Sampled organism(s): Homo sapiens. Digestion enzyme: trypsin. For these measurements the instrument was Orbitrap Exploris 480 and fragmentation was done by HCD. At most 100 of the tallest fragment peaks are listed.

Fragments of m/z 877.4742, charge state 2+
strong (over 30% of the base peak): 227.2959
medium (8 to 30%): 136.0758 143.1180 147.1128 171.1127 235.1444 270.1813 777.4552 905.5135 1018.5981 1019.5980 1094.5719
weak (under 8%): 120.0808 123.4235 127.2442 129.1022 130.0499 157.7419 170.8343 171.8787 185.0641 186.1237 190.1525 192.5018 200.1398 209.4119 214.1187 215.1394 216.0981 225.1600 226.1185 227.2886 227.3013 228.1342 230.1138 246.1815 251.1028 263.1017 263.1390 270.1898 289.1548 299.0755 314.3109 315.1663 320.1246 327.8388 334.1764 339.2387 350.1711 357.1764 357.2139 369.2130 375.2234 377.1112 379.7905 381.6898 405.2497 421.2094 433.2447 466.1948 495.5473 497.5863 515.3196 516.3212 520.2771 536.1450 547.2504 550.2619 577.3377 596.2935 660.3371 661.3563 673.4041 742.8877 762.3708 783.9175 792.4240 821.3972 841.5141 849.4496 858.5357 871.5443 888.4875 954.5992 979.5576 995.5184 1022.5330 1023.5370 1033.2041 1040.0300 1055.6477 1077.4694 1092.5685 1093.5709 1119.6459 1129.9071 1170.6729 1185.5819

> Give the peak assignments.
mz,ion
129.10,y1-H2O
136.08,immonium Y
143.12,a2
147.11,y1
171.11,b2
246.18,y2
270.18,b3
350.17,int(VYS)
405.25,a4
433.24,b4
520.28,b5
577.34,y5
661.36,y12++
742.89,y13++
777.46,y7
792.42,y14++
841.51,y8-CH4SO
888.49,y8-NH3
905.51,y8
954.60,y9-CH4SO
1018.60,y9
1019.60,y9 13C
1055.65,y10-CH4SO
1119.65,y10
1170.67,y11-CH4SO

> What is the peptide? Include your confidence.
1. AVVYSN(+0.98)TIQSIM(+15.99)AIVK 0.99

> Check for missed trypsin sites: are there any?
There are none.

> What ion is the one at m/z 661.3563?
The signal at m/z 661.3563 corresponds to y12++, namely the last 12 residues (SNTIQSIMAIVK), charge 2+.

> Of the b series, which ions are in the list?
b2, b3, b4 and b5.

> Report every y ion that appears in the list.
y1, y2, y5, y7, y8, y9, y10, y12, y13 and y14.